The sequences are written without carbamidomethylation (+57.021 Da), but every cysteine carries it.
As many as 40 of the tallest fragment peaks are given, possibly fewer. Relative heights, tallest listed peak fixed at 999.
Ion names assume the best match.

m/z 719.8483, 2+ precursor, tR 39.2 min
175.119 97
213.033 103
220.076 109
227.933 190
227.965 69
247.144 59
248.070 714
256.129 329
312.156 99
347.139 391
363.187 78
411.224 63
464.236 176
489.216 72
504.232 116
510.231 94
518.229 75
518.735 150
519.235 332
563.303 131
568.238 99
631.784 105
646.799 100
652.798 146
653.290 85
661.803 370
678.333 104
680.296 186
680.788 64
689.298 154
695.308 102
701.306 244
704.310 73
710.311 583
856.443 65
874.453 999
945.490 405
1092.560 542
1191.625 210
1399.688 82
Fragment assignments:
* 363.187 = y3
* 464.236 = y4
* 563.303 = y5
* 678.333 = y6
* 874.453 = y8
* 945.490 = y9
* 1092.560 = y10
* 1191.625 = y11
* 248.070 = b2
* 347.139 = b3
* 856.443 = y8-H2O
* 220.076 = a2
* 247.144 = int(VF)
* 312.156 = int(PVD)
* 411.224 = int(PVDV)
Proposed peptides:
1) SCVFAPVDVTSEK, 99%
Molecular formula: C62H99N15O22S; Precursor error: +0.7 ppm; Matched intensity: 51%; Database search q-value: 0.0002; Protein: 3-hydroxyacyl-CoA dehydrogenase type-2 (Hsd17b10, G5BAY5); Residues: 57-69; Protein's organism: Heterocephalus glaber

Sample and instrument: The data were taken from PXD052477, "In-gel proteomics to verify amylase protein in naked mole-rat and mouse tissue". The study covers Mus musculus and Heterocephalus glaber. Conditions of this sample: extract: in-gel tryptic digest. The proteins underwent trypsin digestion. Spectra from Orbitrap Exploris 480, fragmentation method HCD.